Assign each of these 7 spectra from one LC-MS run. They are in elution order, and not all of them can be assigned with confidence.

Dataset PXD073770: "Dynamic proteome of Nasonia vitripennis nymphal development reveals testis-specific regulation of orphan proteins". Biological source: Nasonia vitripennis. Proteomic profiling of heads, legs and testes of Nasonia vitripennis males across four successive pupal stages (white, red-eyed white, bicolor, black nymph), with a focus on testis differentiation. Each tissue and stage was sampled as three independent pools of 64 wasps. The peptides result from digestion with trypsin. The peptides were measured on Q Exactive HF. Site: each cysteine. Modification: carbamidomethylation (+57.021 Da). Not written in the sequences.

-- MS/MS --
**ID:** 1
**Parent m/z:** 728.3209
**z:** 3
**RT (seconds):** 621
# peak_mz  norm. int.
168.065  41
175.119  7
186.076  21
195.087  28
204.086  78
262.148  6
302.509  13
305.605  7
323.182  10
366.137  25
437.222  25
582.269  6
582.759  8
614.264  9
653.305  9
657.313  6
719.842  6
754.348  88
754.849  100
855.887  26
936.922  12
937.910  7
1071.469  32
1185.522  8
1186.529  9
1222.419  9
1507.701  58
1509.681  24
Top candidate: unknown

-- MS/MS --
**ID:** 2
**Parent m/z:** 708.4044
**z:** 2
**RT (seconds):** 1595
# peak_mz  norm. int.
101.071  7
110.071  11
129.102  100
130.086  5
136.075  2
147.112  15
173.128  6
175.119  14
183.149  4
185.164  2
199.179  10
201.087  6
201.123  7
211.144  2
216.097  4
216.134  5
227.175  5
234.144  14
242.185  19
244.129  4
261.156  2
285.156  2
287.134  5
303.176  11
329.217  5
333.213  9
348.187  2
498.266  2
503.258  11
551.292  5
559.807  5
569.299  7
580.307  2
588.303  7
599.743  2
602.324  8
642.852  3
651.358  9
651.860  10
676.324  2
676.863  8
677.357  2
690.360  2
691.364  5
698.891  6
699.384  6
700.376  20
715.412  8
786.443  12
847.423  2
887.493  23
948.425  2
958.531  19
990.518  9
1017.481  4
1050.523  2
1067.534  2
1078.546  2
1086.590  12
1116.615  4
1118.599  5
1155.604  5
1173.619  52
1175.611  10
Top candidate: no confident match
A peptide near this m/z would explain some peaks: LKSQATALVAEQR (2+), giving 175.119 y1, 242.185 b2, 303.176 y2, 329.217 b3, 503.258 y4, 602.324 y5, 715.412 y6, 786.443 y7, 887.493 y8, 958.531 y9, 1086.590 y10, 1173.619 y11

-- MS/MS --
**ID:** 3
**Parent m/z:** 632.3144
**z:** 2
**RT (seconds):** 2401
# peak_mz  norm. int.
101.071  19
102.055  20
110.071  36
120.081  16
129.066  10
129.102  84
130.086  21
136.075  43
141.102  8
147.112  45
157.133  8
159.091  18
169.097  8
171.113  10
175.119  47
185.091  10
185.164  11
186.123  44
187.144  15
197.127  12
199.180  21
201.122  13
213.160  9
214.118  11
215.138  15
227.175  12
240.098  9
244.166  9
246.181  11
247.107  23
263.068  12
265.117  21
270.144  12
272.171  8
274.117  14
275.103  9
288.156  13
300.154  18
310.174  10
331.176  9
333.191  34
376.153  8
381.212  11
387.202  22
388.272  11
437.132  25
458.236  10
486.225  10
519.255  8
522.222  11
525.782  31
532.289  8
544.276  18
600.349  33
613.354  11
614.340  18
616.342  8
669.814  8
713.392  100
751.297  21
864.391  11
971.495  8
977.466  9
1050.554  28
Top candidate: unknown

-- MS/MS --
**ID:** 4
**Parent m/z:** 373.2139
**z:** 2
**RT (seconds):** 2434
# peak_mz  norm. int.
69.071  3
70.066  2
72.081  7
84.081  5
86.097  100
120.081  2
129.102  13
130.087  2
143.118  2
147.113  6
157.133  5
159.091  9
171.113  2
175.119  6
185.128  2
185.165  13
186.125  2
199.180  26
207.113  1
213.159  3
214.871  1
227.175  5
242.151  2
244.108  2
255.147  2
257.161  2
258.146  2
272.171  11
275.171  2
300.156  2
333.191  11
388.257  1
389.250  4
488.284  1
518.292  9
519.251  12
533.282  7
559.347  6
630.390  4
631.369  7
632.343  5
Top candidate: not identified

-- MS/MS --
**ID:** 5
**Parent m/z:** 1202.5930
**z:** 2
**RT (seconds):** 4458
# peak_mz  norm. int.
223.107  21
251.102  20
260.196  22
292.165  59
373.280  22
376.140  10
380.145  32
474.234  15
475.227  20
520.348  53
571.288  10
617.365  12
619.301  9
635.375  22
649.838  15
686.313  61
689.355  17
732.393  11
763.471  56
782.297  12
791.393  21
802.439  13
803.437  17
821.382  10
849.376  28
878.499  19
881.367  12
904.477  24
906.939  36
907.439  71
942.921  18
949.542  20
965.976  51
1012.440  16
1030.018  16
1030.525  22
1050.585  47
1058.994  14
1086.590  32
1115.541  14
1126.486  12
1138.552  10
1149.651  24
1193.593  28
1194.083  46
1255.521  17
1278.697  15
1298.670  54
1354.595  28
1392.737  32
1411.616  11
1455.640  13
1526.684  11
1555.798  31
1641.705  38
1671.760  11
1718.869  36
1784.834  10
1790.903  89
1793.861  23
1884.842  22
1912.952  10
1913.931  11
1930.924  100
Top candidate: no peptide assigned

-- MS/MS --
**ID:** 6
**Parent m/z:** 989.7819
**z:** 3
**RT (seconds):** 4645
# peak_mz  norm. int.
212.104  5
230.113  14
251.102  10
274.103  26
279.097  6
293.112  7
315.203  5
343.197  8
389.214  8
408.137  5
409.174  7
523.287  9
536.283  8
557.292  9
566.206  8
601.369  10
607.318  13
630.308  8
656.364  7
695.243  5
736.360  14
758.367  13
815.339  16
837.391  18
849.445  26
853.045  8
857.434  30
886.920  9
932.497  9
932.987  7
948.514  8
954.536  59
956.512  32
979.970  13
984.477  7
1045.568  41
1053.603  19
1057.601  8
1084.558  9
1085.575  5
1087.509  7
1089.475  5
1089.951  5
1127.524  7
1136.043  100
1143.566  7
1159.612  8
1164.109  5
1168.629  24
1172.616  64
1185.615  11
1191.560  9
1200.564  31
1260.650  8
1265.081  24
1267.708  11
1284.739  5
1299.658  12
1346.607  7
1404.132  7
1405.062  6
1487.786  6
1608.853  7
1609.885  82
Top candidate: unidentified

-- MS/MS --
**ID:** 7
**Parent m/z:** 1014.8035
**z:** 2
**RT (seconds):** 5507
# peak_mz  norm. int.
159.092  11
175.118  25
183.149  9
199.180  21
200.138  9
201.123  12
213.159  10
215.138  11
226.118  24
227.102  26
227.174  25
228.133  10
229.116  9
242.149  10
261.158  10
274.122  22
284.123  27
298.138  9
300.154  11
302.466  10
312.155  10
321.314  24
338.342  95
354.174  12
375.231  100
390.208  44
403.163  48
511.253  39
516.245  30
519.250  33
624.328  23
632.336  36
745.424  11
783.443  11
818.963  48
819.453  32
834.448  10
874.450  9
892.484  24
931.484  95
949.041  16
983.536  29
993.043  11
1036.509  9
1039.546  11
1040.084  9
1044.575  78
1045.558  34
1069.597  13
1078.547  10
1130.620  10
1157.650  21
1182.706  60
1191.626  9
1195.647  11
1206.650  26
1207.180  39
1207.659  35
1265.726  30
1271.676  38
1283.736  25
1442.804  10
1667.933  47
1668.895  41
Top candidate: no reliable match